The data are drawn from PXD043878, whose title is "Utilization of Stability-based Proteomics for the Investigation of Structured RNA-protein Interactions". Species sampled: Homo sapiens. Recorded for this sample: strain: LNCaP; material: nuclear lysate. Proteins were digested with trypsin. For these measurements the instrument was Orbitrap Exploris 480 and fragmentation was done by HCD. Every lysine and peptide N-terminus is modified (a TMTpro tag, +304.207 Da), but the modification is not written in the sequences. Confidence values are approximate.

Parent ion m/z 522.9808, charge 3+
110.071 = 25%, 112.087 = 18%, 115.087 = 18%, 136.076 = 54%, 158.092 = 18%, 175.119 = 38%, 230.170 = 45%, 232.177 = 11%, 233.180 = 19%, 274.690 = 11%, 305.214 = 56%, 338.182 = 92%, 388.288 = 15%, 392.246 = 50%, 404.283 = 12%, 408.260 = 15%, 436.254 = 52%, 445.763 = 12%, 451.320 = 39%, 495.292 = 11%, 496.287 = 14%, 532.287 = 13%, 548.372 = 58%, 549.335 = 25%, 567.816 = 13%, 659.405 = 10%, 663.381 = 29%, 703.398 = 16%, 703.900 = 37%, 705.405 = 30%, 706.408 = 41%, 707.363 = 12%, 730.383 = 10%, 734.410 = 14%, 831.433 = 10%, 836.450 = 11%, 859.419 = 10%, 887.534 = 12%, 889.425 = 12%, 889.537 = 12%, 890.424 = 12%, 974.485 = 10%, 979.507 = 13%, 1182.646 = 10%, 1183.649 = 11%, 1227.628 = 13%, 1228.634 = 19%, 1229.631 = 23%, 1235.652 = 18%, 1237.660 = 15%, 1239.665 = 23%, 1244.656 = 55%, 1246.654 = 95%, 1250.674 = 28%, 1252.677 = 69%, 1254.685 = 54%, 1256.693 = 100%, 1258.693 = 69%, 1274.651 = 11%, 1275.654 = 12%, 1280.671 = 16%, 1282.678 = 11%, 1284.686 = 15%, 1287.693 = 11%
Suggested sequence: MLNAREPK 99%
PTMs: only the fixed ones
Monoisotopic mass: 1565.9209 Da
Intensity explained: 20%
Backbone bonds with an ion: 6 of 7
Source protein: Vesicle-fusing ATPase (NSF, P46459)
Protein positions: 276-283
Protein's organism: Homo sapiens
Observed mass: 1565.921 Da
Order not shown by the fragments: A4-R5
Assigned peaks:
imm R-NH3	112.087
y2²⁺	274.690
cleaved tag	305.214
a1	408.260
b1	436.254
b5²⁺	445.763
y1	451.320
y2	548.372
b2	549.335
y3-H2O	659.405
b3	663.381
y5-NH3	887.534